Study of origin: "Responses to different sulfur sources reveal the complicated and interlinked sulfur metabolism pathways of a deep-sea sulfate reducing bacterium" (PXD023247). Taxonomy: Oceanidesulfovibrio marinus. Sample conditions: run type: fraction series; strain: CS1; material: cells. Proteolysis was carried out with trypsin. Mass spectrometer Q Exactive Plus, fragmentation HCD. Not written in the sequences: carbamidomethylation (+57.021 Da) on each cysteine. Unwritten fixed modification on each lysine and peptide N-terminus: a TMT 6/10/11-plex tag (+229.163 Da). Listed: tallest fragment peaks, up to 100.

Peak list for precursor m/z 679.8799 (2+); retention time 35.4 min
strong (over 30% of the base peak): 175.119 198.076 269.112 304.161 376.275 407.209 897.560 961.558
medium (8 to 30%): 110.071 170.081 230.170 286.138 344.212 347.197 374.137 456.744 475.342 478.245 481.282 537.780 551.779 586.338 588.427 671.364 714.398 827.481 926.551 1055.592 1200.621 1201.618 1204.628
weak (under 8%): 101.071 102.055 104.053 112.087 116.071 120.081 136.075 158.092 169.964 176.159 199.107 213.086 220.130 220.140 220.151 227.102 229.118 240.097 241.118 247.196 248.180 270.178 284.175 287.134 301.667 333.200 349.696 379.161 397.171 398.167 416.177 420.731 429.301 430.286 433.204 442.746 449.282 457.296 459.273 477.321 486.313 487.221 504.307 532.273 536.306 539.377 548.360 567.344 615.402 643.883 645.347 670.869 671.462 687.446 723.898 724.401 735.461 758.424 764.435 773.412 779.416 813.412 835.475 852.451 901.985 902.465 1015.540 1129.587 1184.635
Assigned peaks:
m/z 101.071: imm(Q)
m/z 102.055: imm(E)
m/z 112.087: imm(R-NH3)
m/z 158.092: y1-NH3
m/z 175.119: y1
m/z 230.170: whole tag
m/z 287.134: y2-NH3
m/z 304.161: y2
m/z 344.212: b1
m/z 416.177: y3-NH3
m/z 429.301: a2
m/z 433.204: y3
m/z 457.296: b2
m/z 532.273: y4
m/z 586.338: b3
m/z 670.869: prec-H2O²⁺
m/z 671.364: prec-NH3²⁺
m/z 714.398: b4
m/z 773.412: y6
m/z 827.481: b5
m/z 902.465: y7
m/z 926.551: b6
m/z 1015.540: y8
m/z 1055.592: b7
m/z 1184.635: b8
Candidates, best first:
* NLEQLVEER - 99%
PTMs: only the fixed ones
Molecular formula: C55[13C]4H100N15[15N]O20
Theoretical neutral mass: 1357.7404 Da
Explained intensity: 27%
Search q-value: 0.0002